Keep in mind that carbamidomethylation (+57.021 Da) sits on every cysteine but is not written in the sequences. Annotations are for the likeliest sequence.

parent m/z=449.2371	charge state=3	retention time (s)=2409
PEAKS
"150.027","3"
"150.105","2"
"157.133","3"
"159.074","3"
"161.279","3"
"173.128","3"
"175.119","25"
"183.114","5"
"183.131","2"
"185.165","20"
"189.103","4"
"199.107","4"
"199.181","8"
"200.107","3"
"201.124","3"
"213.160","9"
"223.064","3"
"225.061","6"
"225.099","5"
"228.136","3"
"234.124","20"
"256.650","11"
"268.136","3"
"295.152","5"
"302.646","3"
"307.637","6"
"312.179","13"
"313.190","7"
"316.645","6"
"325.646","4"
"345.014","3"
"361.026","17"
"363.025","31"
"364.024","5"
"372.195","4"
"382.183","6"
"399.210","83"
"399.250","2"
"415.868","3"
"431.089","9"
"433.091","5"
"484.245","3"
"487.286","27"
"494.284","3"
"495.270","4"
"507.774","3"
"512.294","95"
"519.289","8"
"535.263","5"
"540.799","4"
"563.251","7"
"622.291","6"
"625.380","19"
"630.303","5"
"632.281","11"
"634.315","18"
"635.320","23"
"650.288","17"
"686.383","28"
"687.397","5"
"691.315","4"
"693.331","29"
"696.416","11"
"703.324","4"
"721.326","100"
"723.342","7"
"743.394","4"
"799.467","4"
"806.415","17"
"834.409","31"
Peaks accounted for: y1 (175.119), y2 (312.179), y3 (399.210), y3²⁺ (200.107), y4 (512.294), y4²⁺ (256.650), y5 (625.380), y5²⁺ (313.190), y6 (696.416), b4 (563.251), b5 (650.288), b5²⁺ (325.646), b6 (721.326), b7 (834.409), y2-NH3 (295.152), y4-H2O (494.284), y4-NH3 (495.270), b2-H2O (268.136), b3-H2O (382.183), b5-H2O (632.281), b5-H2O²⁺ (316.645), b6-H2O (703.324), a3 (372.195), a4 (535.263), a5 (622.291), a6 (693.331), a7 (806.415), internal SA (159.074), internal IS-CO (173.128), internal IS-H2O (183.114), internal IS (201.124), internal SH (225.099)
Potential peptides:
1. ERNYSAIISHR (prob. 99%)
Precursor error: -0.3 ppm | From protein: Enolase (eno, O66778) | Precursor neutral mass: 1344.689 Da

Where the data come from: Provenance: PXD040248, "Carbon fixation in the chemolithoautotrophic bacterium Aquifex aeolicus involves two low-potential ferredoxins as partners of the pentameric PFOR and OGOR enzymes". The sample material stems from Aquifex aeolicus. The sample: strain: VF5; material: cells; medium: SME mineral medium with H2/CO2 and thiosulfate; time: late exponential phase; extract: soluble fraction. Digestion was done with trypsin. For these measurements the instrument was Q Exactive and fragmentation was done by HCD.